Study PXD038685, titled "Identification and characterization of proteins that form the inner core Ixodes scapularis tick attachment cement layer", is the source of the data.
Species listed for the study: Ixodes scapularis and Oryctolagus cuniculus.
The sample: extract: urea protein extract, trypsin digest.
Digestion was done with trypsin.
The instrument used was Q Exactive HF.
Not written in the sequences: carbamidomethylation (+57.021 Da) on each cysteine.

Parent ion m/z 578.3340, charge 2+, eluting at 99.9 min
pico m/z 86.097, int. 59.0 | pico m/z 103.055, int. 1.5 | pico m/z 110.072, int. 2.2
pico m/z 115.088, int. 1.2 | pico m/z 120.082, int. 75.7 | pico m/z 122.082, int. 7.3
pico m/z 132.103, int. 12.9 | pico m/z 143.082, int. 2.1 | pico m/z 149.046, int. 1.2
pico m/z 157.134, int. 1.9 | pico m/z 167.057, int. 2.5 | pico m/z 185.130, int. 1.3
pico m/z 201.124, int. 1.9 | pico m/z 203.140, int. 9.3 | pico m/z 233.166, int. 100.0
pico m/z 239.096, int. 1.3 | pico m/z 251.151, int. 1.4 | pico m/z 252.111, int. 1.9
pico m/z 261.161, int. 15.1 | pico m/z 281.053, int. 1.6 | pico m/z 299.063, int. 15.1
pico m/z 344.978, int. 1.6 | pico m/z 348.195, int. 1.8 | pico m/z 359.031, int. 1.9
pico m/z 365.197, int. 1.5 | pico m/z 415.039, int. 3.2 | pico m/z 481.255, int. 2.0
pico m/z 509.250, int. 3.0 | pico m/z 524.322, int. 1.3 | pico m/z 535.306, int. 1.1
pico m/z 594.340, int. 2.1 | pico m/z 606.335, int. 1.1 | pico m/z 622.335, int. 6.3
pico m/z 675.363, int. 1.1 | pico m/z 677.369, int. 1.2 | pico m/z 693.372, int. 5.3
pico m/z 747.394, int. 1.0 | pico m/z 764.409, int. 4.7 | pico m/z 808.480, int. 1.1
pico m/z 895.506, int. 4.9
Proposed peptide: FISGLNHLAAL
Certainty: 0.98
Modifications: none
Chemical formula: C54H86N14O14
Precursor mass error: +7.5 ppm
Share of listed intensity explained: 81%
Cleavages seen: 5 of 10
Termini: one end was not made by the enzyme
Peak labels:
ion	m/z
y_1	132.103
y_2	203.140
y_5	524.322
y_8	808.480
y_9	895.506
b_2	261.161
b_3	348.195
y_2-H2O	185.130
a_2	233.166
internal-AA-CO	115.088
internal-AA	143.082
internal-IS	201.124
internal-HL	251.151
internal-NH	252.111
internal-LNH	365.197
imm(L/I)	86.097
imm(H)	110.072
imm(F)	120.082